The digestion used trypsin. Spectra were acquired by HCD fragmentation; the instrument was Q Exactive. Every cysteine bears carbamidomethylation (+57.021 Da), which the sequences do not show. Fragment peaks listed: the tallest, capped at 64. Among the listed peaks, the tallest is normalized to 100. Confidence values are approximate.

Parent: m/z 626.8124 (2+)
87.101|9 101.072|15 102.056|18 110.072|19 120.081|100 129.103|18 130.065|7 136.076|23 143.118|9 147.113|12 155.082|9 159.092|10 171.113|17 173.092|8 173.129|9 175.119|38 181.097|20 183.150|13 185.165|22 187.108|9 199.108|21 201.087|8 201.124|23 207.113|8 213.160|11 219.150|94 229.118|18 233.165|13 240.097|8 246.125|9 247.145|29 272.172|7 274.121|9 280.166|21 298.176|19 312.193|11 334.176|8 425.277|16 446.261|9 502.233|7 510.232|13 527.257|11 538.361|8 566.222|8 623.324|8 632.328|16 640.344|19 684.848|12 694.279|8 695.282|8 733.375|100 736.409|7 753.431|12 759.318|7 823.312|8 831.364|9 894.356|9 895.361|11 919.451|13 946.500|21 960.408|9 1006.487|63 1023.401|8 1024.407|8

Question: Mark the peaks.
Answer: [(147.113, "y1 +K"), (446.261, "y4 +ALD"), (632.328, "y6 +GE"), (733.375, "y7 +T"), (919.451, "y8 +W"), (1006.487, "y9 +S"), (247.145, "b2 +FV"), (334.176, "b3 +S"), (129.103, "y1-H2O"), (219.150, "a2"), (173.092, "int. EA-CO"), (187.108, "int. VS"), (201.087, "int. EA"), (201.124, "int. LD-CO"), (229.118, "int. LD"), (246.125, "int. SW-CO"), (274.121, "int. SW"), (102.056, "imm(E)"), (120.081, "imm(F)"), (159.092, "imm(W)")]

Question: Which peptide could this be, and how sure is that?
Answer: FVSWTGEALDK (99%)

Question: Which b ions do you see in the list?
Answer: b2 and b3.